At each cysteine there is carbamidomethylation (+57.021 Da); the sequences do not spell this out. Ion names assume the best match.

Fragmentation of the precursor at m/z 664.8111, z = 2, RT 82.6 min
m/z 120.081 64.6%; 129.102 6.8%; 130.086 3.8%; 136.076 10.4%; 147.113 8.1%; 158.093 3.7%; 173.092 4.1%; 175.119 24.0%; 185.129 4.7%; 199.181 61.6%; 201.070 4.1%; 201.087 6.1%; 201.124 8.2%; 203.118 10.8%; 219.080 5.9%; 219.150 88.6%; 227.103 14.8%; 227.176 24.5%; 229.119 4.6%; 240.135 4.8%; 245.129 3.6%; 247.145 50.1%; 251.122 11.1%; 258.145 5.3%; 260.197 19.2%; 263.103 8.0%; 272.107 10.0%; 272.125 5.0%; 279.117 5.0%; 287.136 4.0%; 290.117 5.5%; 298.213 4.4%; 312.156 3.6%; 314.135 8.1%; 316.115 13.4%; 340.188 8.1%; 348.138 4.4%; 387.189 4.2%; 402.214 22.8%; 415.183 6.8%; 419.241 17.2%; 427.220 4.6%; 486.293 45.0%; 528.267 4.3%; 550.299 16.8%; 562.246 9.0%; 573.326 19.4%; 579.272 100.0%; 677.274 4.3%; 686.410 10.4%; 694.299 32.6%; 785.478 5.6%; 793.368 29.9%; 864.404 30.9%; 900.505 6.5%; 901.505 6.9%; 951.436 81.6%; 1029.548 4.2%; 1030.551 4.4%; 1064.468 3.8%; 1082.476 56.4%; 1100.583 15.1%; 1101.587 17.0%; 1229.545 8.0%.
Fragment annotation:
175.119 y1 +R
419.241 y3 +PF
579.272 y4 +C
694.299 y5 +D
793.368 y6 +V
864.404 y7 +A
951.436 y8 +S
1082.476 y9 +M
1229.545 y10 +F
247.145 b2 +VF
158.093 y1-NH3
402.214 y3-NH3
562.246 y4-NH3
677.274 y5-NH3
1064.468 y9-H2O
219.150 a2
201.070 int(MS-H2O)
219.080 int(MS)
240.135 int(SAV-H2O)
245.129 int(PF)
251.122 int(FM-CO)
258.145 int(SAV)
272.107 int(MSA-H2O)
279.117 int(FM)
290.117 int(MSA)
120.081 imm(F)
Possible peptides: {"VFMSAVDCPFR": "very high"}
Formula: C59H89N15O16S2; Theoretical neutral mass: 1327.6053 Da; Precursor error: +1.8 ppm; Bonds covered: 9 of 10; From protein: Putative metallophosphoesterase (HMPREF0397_1878, D5RF93); Position in protein: 118-128; Taxon: Fusobacterium nucleatum; Observed mass: 1327.608 Da
Apparently also in the isolation window: IIAEDVLSPEIK/2 at m/z 663.88, with y1 147.113, b2 227.176, y2 260.197, b3 298.213, y4 486.293, y5 573.326, y6 686.410, y7 785.478, y8 900.505, y9 1029.548, y10 1100.583

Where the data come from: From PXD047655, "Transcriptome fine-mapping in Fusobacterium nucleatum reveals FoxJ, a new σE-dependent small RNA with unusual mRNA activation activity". The sample analysed here came from Fusobacterium nucleatum subsp. nucleatum ATCC 23726. Conditions of this sample: strain: ATCC 23726; material: cells; genome: NZ_CP028109.1. The digesting enzyme was trypsin. Recorded with HCD fragmentation (instrument: Orbitrap Fusion).